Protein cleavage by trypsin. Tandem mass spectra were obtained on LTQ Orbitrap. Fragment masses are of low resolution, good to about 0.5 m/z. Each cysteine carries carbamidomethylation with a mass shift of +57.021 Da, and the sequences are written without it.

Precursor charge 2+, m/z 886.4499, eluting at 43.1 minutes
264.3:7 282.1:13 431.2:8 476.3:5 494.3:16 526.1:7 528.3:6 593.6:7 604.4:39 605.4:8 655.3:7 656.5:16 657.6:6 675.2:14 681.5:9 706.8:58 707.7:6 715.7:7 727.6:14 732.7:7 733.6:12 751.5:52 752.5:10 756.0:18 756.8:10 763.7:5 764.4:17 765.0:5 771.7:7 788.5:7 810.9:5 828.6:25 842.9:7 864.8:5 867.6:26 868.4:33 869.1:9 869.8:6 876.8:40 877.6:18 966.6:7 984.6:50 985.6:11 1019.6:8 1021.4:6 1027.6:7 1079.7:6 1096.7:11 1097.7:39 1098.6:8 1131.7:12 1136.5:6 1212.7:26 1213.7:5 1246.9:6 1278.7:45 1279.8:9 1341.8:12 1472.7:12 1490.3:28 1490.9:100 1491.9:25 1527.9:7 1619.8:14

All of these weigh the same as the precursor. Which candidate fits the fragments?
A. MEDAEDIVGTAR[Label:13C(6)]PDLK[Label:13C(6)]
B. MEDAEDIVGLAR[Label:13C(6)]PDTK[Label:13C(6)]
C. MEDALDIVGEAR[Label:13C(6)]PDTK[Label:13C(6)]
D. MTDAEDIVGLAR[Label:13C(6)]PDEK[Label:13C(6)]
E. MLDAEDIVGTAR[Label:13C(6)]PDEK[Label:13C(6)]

The answer is E. Series b and y, matched ions: 4 for A, 4 for B, 9 for C, 8 for D and 19 for E.

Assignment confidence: near certain
Ion assignments: 282.1 = y2 +EK[Label:13C(6)], 494.3 = y4 +PD, 656.5 = y5 +R[Label:13C(6)], 727.6 = y6 +A, 828.6 = y7 +T, 984.6 = y9 +VG, 1097.7 = y10 +I, 1212.7 = y11 +D, 1341.8 = y12 +E, 706.8 = y13(2+) +A, 1527.9 = y14 +D, 764.4 = y14(2+), 431.2 = b4, 675.2 = b6 +ED, 788.5 = b7 +I, 1278.7 = b12, 1490.9 = b14 +PD, 1619.8 = b15 +E, 264.3 = y2-H2O, 476.3 = y4-H2O, 867.6 = y8-H2O, 868.4 = y8-NH3, 966.6 = y9-H2O, 1079.7 = y10-H2O, 1027.6 = b10-H2O, 1472.7 = b14-H2O, 657.6 = y5 M+1, 985.6 = y9 M+1, 1213.7 = y11 M+1, 1279.8 = b12 M+1, 1491.9 = b14 M+1